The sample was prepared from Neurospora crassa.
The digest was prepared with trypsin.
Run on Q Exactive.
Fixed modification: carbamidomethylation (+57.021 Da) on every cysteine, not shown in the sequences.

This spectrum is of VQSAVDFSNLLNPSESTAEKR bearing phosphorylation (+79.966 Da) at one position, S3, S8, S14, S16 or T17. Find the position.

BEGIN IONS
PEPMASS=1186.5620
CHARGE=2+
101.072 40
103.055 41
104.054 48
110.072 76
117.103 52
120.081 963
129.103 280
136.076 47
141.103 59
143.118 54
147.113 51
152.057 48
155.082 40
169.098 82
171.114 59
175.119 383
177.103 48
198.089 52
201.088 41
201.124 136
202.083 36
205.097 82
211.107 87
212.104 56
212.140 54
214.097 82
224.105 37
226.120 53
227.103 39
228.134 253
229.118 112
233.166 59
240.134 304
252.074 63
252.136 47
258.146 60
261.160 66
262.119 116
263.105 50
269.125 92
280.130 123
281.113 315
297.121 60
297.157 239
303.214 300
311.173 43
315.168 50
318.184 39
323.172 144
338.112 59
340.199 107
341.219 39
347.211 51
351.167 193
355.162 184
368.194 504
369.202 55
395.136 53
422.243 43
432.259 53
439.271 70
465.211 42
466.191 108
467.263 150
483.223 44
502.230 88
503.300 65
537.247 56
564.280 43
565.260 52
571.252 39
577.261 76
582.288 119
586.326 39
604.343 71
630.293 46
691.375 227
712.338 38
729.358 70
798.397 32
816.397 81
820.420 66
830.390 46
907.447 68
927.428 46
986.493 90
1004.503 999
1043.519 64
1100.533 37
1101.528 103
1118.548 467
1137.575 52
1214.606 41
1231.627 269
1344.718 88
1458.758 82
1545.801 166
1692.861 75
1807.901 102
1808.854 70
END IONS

The modification resides on S3; written in full, VQS(+79.97)AVDFSNLLNPSESTAEKR. A modification at S3 accounts for y14 at 1545.801, y15 at 1692.861 and y16 at 1807.901, whereas one at S8 does not. The observation of y9 at 1004.503, y10 at 1118.548 and y11 at 1231.627 is consistent with S3 and inconsistent with S14. The site that agrees with y9 at 1004.503, y10 at 1118.548 and y11 at 1231.627 is S3 and not S16.

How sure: 0.99
Annotation: immonium Q 101.072, immonium F 120.081, internal AV-CO 143.118, internal AV 171.114, y1 175.119, internal AE 201.088, internal SN 202.083, b2-NH3 211.107, internal NP 212.104, b2 228.134, internal EK-H2O 240.134, internal EK 258.146, internal DF 263.105, b3-H3PO4 297.157, y2 303.214, internal SNL 315.168, internal S(+79.97)AV 338.112, internal NLL 341.219, b4-H3PO4 368.194, b3 395.136, y3 432.259, b5-H3PO4 467.263, y4 503.300, b6-H3PO4 582.288, y5-H2O 586.326, y5 604.343, y6 691.375, b7-H3PO4 729.358, b8-H3PO4 816.397, y7 820.420, y8 907.447, y9-H2O 986.493, y9 1004.503, b10-H3PO4 1043.519, y10-H2O 1100.533, y10-NH3 1101.528, y10 1118.548, precursor-H3PO4++ 1137.575, y11-NH3 1214.606, y11 1231.627, y12 1344.718, y13 1458.758, y14 1545.801, y15 1692.861, y16 1807.901